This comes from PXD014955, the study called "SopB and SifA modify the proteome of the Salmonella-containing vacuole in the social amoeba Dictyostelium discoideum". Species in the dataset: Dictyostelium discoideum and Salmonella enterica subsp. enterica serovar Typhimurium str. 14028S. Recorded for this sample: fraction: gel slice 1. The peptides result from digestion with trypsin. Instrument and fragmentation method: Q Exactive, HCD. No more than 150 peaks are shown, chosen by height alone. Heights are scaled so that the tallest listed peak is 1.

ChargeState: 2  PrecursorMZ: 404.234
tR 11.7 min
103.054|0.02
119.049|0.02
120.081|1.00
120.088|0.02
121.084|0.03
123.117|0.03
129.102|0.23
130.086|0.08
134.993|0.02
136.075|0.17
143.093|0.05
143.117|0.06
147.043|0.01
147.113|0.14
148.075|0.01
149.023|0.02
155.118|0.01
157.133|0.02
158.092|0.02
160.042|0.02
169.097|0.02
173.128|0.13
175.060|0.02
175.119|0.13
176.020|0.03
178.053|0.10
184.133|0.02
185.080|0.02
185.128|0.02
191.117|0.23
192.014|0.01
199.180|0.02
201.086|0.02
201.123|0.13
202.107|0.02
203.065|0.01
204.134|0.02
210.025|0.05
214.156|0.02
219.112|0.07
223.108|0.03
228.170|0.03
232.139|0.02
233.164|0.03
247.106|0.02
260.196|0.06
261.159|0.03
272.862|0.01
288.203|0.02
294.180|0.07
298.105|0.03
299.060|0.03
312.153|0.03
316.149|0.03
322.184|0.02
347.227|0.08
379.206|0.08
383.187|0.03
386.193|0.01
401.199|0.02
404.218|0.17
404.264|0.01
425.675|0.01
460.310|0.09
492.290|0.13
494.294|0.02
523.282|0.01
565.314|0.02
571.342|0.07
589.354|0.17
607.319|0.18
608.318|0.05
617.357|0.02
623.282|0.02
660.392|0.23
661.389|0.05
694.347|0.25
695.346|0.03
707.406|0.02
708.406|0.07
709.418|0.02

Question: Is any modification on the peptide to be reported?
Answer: None.

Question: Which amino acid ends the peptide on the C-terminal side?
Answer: It is lysine (K).

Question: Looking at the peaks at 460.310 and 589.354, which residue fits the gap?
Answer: They sit 129.044 apart, and that matches glutamate (E) (residue mass 129.043).

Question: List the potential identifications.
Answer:
  FAELSLK (prob. 99%)

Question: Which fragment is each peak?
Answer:
120.081 → imm F
121.084 → imm F isotope
129.102 → y1-H2O
130.086 → y1-NH3
147.113 → y1
173.128 → int LS-CO
191.117 → a2
201.086 → int AE
201.123 → int LS
219.112 → b2
260.196 → y2
322.184 → y6-NH3++
347.227 → y3
401.199 → int AELS
460.310 → y4
571.342 → y5-H2O
589.354 → y5
660.392 → y6
661.389 → y6 isotope

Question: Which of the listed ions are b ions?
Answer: b2.

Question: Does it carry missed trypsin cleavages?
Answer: There are none.

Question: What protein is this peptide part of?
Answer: von Willebrand factor A domain-containing protein DDB_G0286969 (DDB_G0286969, C7G046, Dictyostelium discoideum), residues 1385 to 1391.